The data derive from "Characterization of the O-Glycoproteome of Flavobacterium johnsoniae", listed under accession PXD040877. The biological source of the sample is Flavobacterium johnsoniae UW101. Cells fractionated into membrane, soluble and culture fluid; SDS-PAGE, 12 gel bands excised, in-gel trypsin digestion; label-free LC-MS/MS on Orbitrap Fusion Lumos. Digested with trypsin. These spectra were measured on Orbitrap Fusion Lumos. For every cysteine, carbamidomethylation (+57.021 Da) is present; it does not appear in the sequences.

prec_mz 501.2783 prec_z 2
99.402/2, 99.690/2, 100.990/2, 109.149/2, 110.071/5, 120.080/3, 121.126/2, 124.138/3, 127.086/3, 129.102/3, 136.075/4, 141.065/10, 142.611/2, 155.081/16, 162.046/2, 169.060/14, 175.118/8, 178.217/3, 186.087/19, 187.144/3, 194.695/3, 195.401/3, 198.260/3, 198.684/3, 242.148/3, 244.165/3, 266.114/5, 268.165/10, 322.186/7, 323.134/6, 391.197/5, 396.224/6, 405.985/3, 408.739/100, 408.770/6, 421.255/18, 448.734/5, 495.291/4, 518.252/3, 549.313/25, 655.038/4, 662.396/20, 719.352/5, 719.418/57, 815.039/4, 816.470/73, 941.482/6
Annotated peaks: y_1 +R at 175.118; y_2 +F at 322.186; y_3 +V at 421.255; y_4 +Q at 549.313; y_5 +L at 662.396; y_6 +G at 719.418; y_7 +P at 816.470; y_7^2+ at 408.739; b_2 +AN at 186.087; b_2-NH3 at 169.060; b_3-NH3 at 266.114; b_4-NH3 at 323.134; int(PG-CO) at 127.086; int(PG) at 155.081; int(LQ) at 242.148; int(PGL) at 268.165; int(PGLQ) at 396.224; int(PGLQV) at 495.291; imm F at 120.080
Putative IDs:
#1 ANPGLQVFR [99%]
Modified residues: none; Molecular formula: C45H72N14O12; Share of listed intensity explained: 80%; Backbone bonds with an ion: 7 of 8; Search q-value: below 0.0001; Source protein: Uncharacterized protein (Fjoh_0585, A5FME8); Observed mass: 1000.542 Da; Residues whose order the peaks leave open: A1-N2